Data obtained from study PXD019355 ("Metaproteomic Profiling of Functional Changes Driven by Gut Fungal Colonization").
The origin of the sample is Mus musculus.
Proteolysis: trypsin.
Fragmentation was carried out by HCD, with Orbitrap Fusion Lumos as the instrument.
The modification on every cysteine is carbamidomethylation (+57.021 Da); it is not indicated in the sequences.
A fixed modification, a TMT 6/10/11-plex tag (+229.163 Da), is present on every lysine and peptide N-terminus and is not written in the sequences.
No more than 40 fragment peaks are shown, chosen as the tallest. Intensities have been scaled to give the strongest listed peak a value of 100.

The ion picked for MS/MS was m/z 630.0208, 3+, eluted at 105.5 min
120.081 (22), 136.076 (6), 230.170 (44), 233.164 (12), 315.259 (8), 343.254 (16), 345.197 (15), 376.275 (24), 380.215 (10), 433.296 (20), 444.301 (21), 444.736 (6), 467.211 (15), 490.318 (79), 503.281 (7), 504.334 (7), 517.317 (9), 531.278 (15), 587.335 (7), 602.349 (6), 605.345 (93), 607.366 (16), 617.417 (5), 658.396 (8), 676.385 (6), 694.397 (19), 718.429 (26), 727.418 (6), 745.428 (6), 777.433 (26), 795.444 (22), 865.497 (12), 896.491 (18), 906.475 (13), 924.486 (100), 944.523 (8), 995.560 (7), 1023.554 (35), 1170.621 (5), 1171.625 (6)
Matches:
1. LTYSTEVFLDGGK, 0.99
Molecular formula: C81[13C]8H140N16[15N]2O26; Error: +0.6 ppm; Bonds covered: 12 of 12; Protein match: Microsomal triglyceride transfer protein large subunit (Mttp, O08601); Residues: 36-48; Precursor neutral mass: 1887.041 Da
Fragment matches:
376.275,y1
433.296,y2
490.318,y3
605.345,y4
718.429,y5
865.497,y6
343.254,b1
444.301,b2
607.366,b3
694.397,b4
795.444,b5
924.486,b6
1023.554,b7
1170.621,b8
587.335,y4-H2O
676.385,b4-H2O
777.433,b5-H2O
906.475,b6-H2O
315.259,a1
896.491,a6
995.560,a7
120.081,immonium F
136.076,immonium Y
230.170,whole tag
1171.625,b8 iso1
Probably mixed in: IDSLSAQLSQLQK (3+), giving y2 504.334, y3 617.417, b4 658.396, b5 745.428, b7 944.523